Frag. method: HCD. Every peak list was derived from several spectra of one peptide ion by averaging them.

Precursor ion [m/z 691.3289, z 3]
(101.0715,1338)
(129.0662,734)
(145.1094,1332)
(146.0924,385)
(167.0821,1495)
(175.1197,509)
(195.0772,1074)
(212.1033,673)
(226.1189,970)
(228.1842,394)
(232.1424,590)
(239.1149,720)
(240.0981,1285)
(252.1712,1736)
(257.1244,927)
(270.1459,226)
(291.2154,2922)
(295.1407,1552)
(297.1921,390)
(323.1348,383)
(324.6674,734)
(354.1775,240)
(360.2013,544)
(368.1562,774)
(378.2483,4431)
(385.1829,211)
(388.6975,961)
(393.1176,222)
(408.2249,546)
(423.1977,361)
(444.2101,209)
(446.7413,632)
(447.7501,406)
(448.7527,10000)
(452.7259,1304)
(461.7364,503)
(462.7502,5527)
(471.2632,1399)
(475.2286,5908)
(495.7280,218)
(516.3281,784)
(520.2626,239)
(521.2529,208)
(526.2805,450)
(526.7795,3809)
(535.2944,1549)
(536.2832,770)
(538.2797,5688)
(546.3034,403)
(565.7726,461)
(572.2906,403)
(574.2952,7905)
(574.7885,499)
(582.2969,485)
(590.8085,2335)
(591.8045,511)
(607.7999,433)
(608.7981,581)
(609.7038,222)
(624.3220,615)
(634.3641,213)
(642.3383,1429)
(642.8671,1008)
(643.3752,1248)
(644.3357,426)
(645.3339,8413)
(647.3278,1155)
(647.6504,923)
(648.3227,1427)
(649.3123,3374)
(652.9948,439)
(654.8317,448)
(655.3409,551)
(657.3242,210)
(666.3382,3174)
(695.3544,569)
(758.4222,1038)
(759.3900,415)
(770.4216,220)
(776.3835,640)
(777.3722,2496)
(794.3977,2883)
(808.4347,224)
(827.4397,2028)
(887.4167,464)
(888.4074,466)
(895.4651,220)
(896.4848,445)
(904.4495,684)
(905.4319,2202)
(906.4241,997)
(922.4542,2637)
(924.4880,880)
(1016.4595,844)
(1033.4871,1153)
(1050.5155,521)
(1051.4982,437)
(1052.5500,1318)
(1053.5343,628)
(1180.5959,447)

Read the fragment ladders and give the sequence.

With a charge of 3+, the precursor at m/z 691.3289 amounts to 2070.965 Da as a neutral molecule.

Series: y; read from: C-terminus; start: water plus a proton (19.018):
y1 291.2154: +272.1976 = K(+144.10)
y2 378.2483: +87.0329 = S
y? 538.2797: +160.0314 = possibly C + G (order not shown)
y? 666.3382: +128.0585 = Q
y? 794.3977: +128.0595 = Q
y? 922.4542: +128.0565 = Q
y? 1050.5155: +128.0613 = Q
Taking the last y ion from MH+ leaves 1021.46 = unidentified residues

b ladder, read from the N-terminal end, beginning with a proton (1.007):
b1 232.1424: +231.1351 = S with the terminal +144.10
b2 360.2013: +128.0589 = Q
b3 475.2286: +115.0273 = D
b4 574.2952: +99.0666 = V
b5 645.3339: +71.0387 = A
b6 758.4222: +113.0883 = L/I

The complement of y 1050.5155 lies 264.04 from b 758.4222: unidentified residues

The steps fix [iTRAQ4plex]-SQDVAL<264.04>QQQQ<160.0314>SK[iTRAQ4plex], where a mass stands for residues that they leave open. I and L are not distinguished.

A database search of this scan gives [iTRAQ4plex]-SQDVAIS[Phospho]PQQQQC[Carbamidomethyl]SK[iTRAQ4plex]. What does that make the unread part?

The gap of 264.04 is S[Phospho]P, calculated 264.051.
The gap of 160.0314 is C[Carbamidomethyl], calculated 160.031.
Peptide mass: 2070.965 Da (calculated).

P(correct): 0.99
Peak identities:
* 291.2154 = y1
* 378.2483 = y2
* 538.2797 = y3
* 666.3382 = y4
* 794.3977 = y5
* 922.4542 = y6
* 461.7364 = y6²⁺
* 1050.5155 = y7
* 232.1424 = b1
* 360.2013 = b2
* 475.2286 = b3
* 574.2952 = b4
* 645.3339 = b5
* 758.4222 = b6
* 520.2626 = y3-H2O
* 521.2529 = y3-NH3
* 648.3227 = y4-H2O
* 649.3123 = y4-NH3
* 324.6674 = y4-H2O²⁺
* 776.3835 = y5-H2O
* 777.3722 = y5-NH3
* 388.6975 = y5-H2O²⁺
* 904.4495 = y6-H2O
* 905.4319 = y6-NH3
* 452.7259 = y6-H2O²⁺
* 1033.4871 = y7-NH3
* 565.7726 = y8-NH3²⁺
* 608.7981 = y9-H3PO4²⁺
* 827.4397 = b7-H3PO4
* 924.4880 = b8-H3PO4
* 1052.5500 = b9-H3PO4
* 546.3034 = a4
* 226.1189 = internal PQ
* 257.1244 = internal QQ
* 354.1775 = internal PQQ
* 385.1829 = internal QQQ
* 393.1176 = internal S[Phospho]PQ
* 101.0715 = immonium Q
* 145.1094 = whole tag
* 906.4241 = y6-NH3 13C